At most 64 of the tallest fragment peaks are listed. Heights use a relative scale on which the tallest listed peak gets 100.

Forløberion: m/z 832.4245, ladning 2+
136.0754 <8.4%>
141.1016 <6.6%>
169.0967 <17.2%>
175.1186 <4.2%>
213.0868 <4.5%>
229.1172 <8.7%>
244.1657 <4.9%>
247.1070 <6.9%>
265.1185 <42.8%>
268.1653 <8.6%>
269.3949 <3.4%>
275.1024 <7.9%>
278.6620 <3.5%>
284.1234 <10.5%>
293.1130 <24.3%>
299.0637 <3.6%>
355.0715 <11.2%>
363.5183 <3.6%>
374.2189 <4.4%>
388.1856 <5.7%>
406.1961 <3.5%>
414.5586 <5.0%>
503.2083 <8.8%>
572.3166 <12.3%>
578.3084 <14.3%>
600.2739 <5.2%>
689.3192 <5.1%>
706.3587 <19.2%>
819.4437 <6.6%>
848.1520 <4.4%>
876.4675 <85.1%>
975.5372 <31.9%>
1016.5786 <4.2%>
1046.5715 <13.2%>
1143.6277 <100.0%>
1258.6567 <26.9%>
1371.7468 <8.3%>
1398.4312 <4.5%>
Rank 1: EYIDPAVGLQGFQAR
Certainty: almost certain
Molecular formula: C75H114N20O23 | Theoretical neutral mass: 1662.8366 Da | Precursor error: -1.3 ppm | Bond coverage: 11 of 14 | Residues whose order the peaks leave open: E1-Y2, G11-F12, Q13-A14
Marked peaks: 136.0754 is immonium Y, 141.1016 is internal PA-28, 169.0967 is internal PA, 175.1186 is y1, 213.0868 is internal DP, 229.1172 is internal ID, 265.1185 is a2, 268.1653 is internal PAV, 275.1024 is b2-18, 284.1234 is internal DPA, 293.1130 is b2, 374.2189 is y3, 388.1856 is b3-18, 406.1961 is b3, 503.2083 is b4-18, 572.3166 is y11^2+, 578.3084 is y5, 600.2739 is b5-18, 689.3192 is b6, 706.3587 is y6, 819.4437 is y7, 876.4675 is y8, 975.5372 is y9, 1046.5715 is y10, 1143.6277 is y11, 1258.6567 is y12, 1371.7468 is y13

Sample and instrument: Protease: trypsin. Spectra were acquired by HCD fragmentation; the instrument was Q Exactive HF.